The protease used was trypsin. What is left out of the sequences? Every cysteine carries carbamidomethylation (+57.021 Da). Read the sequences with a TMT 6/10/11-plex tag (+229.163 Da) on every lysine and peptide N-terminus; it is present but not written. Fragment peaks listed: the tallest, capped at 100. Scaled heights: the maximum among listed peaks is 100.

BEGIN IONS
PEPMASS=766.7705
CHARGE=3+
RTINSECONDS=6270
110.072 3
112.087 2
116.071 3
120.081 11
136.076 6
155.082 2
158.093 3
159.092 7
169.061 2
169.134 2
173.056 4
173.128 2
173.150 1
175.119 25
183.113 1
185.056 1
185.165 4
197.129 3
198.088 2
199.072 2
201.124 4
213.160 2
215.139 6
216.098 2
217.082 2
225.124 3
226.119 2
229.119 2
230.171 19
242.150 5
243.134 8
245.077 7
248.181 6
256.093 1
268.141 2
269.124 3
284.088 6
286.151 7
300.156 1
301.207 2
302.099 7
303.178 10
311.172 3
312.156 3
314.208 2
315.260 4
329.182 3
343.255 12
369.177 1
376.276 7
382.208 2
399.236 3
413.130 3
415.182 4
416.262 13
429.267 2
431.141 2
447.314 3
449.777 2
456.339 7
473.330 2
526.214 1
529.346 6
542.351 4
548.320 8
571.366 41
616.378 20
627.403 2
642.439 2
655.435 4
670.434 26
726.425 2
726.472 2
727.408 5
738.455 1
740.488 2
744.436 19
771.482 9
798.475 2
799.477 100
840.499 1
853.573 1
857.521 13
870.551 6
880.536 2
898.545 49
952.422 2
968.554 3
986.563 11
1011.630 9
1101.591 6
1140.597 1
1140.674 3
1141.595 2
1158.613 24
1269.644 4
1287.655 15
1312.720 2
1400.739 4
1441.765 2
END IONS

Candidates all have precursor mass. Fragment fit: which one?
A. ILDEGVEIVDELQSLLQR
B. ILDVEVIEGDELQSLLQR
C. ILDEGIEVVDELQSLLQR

ILDVEVIEGDELQSLLQR, candidate B. Count the b and y ions that match: 15 for A, 23 for B and 15 for C.

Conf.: 90%
Interpreted peaks:
immonium R-NH3	112.087
y1-NH3	158.093
GD internal	173.056
SL-CO internal	173.128
y1	175.119
SL-H2O internal	183.113
VI-CO internal	185.165
QS-H2O internal	198.088
SL internal	201.124
VI internal	213.160
IE-CO internal	215.139
QS internal	216.098
DE-CO internal	217.082
IE-H2O internal	225.124
LD internal	229.119
tag ion	230.171
LQ internal	242.150
IE internal	243.134
DE internal	245.077
EGD-H2O internal	284.088
y2-NH3	286.151
IEG internal	300.156
EGD internal	302.099
y2	303.178
LQS-H2O internal	311.172
SLL internal	314.208
a1	315.260
LQS internal	329.182
b1	343.255
y3-NH3	399.236
IEGD internal	415.182
y3	416.262
y7 2+	429.267
EGDE internal	431.141
b2	456.339
y4	529.346
b3	571.366
y5	616.378
a4	642.439
b4	670.434
y6-H2O	726.425
y6-NH3	727.408
y6	744.436
a5	771.482
b5	799.477
y7-NH3	840.499
y7	857.521
a6	870.551
b6-H2O	880.536
b6	898.545
y8-H2O	968.554
y8	986.563
b7	1011.630
y9	1101.591
y10-H2O	1140.597
b8	1140.674
y10-NH3	1141.595
y10	1158.613
y11-H2O	1269.644
y11	1287.655
b10	1312.720
y12	1400.739
b11	1441.765